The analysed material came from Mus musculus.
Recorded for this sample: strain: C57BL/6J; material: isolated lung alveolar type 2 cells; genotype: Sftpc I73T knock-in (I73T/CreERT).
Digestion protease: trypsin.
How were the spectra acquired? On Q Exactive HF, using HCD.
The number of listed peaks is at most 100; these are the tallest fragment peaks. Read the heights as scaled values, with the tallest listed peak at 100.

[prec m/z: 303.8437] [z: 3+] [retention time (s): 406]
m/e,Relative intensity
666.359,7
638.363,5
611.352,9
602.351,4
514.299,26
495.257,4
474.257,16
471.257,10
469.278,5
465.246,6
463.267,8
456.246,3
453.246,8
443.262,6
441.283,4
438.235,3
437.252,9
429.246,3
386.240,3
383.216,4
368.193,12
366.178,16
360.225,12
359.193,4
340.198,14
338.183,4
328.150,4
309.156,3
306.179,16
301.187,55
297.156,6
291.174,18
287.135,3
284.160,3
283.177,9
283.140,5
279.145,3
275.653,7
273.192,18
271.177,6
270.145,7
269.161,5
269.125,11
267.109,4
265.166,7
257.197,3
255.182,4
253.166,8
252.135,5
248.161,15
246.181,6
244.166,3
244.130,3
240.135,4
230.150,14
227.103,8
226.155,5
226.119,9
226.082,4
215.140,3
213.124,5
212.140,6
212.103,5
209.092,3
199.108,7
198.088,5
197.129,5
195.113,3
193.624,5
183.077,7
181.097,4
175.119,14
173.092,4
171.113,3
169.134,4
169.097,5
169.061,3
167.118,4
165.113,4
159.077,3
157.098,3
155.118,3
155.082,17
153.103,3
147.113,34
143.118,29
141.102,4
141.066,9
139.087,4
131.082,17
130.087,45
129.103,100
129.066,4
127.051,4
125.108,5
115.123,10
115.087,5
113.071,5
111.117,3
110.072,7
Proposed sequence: NPKTAGPPK
Confidence: high, 90%
Lower-ranked matches: nothing close
Elemental formula: C40H68N12O12 | Precursor error: +1.4 ppm | Matched intensity: 26% | Bond coverage: 6 of 8 | Measured neutral mass: 908.509 Da | Order not shown by the fragments: N1-P2, A5-G6
Annotation:
| m/z | ion |
|---|---|
| 147.113 | y1 |
| 244.166 | y2 |
| 171.113 | y3^2 |
| 469.278 | y5 |
| 212.103 | b2 |
| 340.198 | b3 |
| 666.359 | b7 |
| 129.103 | y1-18 |
| 130.087 | y1-17 |
| 226.155 | y2-18 |
| 495.257 | b5-17 |
| 638.363 | a7 |